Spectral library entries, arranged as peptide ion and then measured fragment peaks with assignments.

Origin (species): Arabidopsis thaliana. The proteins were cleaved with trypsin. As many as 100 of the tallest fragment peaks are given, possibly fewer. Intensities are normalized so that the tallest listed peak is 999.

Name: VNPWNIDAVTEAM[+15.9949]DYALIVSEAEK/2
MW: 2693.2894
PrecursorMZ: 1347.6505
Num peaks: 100
147.112 18 y1
159.091 54 Imm-W
169.096 11
175.118 20
197.091 12 b2-NH3
201.124 14 int VT
214.117 138 b2
228.133 19 int NI
240.131 12
256.142 133 int PW-CO
258.143 24 y2-H2O
276.154 39 y2
281.121 12
284.106 14
284.137 173 int PW
298.138 10
298.211 12 int ALI
301.145 40
311.170 44 b3
347.189 134 y3
355.174 43
370.185 58
381.151 17
398.180 468 int NPW
414.195 17 int NIDA
415.206 28
443.052 13
469.251 79 a4
476.233 77 y4
480.222 20 b4-NH3
483.266 96
495.191 18
497.247 63 b4
511.264 209 int PWNI
518.313 15
523.188 19
557.314 17
557.397 12
563.264 425 y5
566.270 21
580.292 17
594.264 119 b5-NH3
608.276 69
611.294 119 b5
614.308 13
626.292 284 int PWNID
644.352 50
662.332 434 y6
680.302 30
690.316 23
697.325 133 int PWNIDA
707.350 124 b6-NH3
714.365 14
724.375 219 b6
728.357 19 y13^2+
768.392 27
775.414 259 y7
779.368 28
796.396 157
822.375 15 b7-NH3
839.400 50 b7
847.377 13
879.431 46
888.501 217 y8
893.414 136 b8-NH3
896.432 27
910.436 194 b8
959.533 154 y9
992.483 94 b9-NH3
1009.505 220 b9
1026.477 50
1092.547 19 b10-H2O
1097.498 20
1122.592 195 y10
1136.614 26
1196.539 16
1209.586 61
1221.582 38 b11-H2O
1241.092 552 y22^2+
1310.612 25
1320.657 93 y12-CH4SO
1364.692 67
1384.665 199 y12
1391.680 135
1405.685 43
1455.698 499 y13
1479.760 110
1520.742 69 y14-CH4SO
1584.738 259 y14
1621.792 303 y15-CH4SO
1685.787 999 y15
1720.849 113 y16-CH4SO
1784.856 414 y16
1791.881 93 y17-CH4SO
1855.899 325 y17
1906.915 205 y18-CH4SO
1970.910 686 y18
2083.991 268 y19
2134.039 84 y20-CH4SO
2198.032 277 y20
Probability: 99%

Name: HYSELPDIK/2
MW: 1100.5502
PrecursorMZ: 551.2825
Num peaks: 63
141.102 21
146.060 27
147.112 536 y1
155.081 26
157.133 52
158.092 36
170.060 25
171.076 29
173.128 66
175.119 226
179.474 23
185.107 86
186.087 62
187.109 25
201.123 68
207.114 25
213.086 333 int PD
215.138 60
216.133 17
217.082 52 int SE
228.112 168
233.133 23
234.145 58
242.185 49 y2-H2O
245.124 58
246.122 19
251.099 27
260.196 886 y2
273.133 814 a2
298.175 38
301.130 999 b2
326.170 133 int LPD
327.692 72
330.164 42 int SEL
340.144 70
359.805 34
362.133 126 int YSE-H2O
370.151 35 b3-H2O
375.223 46 y3
380.143 69 int YSE
388.160 76 b3
442.265 56
454.267 40 y4-H2O
459.267 34
472.275 646 y4
486.296 51
493.229 45 int YSEL
499.192 139 b4-H2O
517.200 292 b4
532.275 43
572.345 128
585.366 58
602.294 259 a5
612.274 47 b5-H2O
630.285 643 b5
801.431 767 y7
804.416 131
824.356 123 b7-H2O
842.362 859 b7
867.445 49
898.458 251
957.449 46
964.499 440 y8
Probability: 99%

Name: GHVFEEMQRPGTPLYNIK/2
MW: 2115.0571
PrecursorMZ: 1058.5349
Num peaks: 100
147.112 81 y1
150.065 40
167.092 161 a2
168.064 20
175.118 22
178.060 191
183.148 41 int PL-CO
195.087 999 b2
200.138 49 int NI-CO
204.085 20
209.139 15 int HV-CO
211.143 55 int PL
226.117 15
228.133 21 int NI
237.134 17 int HV
244.129 23
260.195 94 y2
266.160 64 a3
272.124 12
276.144 63 b3-H2O
278.112 60 int YN
294.154 798 b3
302.147 21
337.149 17
339.201 27
357.210 80 y3-NH3
374.239 207 y3
391.195 20 int LYN
399.755 12
413.227 19 a4
441.220 141 b4
488.247 80 int PLYN
506.235 14
537.301 234 y4
542.276 13
550.327 12
570.263 222 b5
573.339 18
598.357 24
601.331 59 int PLYNI
657.879 13
658.378 21
671.317 29
676.315 22 b12-H2O^2+
685.317 86 b12^2+
699.307 233 b6
726.354 21
730.407 25 y6-NH3
733.839 17 b13^2+
743.369 66
747.435 318 y6
754.340 14
776.386 49
790.384 132 b14^2+
830.344 169 b7
847.365 18
871.915 158 b15^2+
911.960 211 y15^2+
920.424 107 b16-NH3^2+
928.937 615 b16^2+
961.493 262 y16^2+
971.986 55
977.455 51
985.481 335 b17^2+
1002.557 436 y9
1022.517 70
1030.518 64
1036.521 120
1041.012 189
1049.524 461 p-H2O^2+
1076.485 18
1086.512 19 a9
1098.491 20
1114.506 637 b9
1128.562 653
1141.624 43 y10-NH3
1158.655 175 y10
1175.567 25
1232.632 35
1237.523 18
1269.669 44
1303.622 18
1325.590 60
1334.610 20
1341.631 130 a12
1351.612 156 b12-H2O
1358.617 114
1369.626 333 b12
1400.696 22
1417.757 260 y12
1546.801 359 y13
1551.766 157 a14
1579.764 289 b14
1662.792 94
1675.837 420 y14
1714.839 158 a15
1742.833 264 b15
1822.908 799 y15
1856.870 113 b16
1904.943 49 y16-NH3
Probability: 99%

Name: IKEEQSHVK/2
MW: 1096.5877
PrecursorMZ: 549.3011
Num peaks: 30
141.366 18
147.113 39 y1
157.098 25
161.178 20
162.147 19
225.098 26 int SH
239.484 22
242.187 55 b2
246.185 30 y2
250.118 23
286.141 42
336.682 26
357.372 31
371.230 40 b3
470.273 39 y4
487.977 32
492.760 205 y8^2+
493.255 39
581.272 37
593.234 45
611.249 66
612.261 20
710.314 59
727.372 145 y6
791.415 39
821.374 38
838.406 181 y7-H2O
856.416 999 y7
984.515 43 y8
1069.201 36
Probability: 99%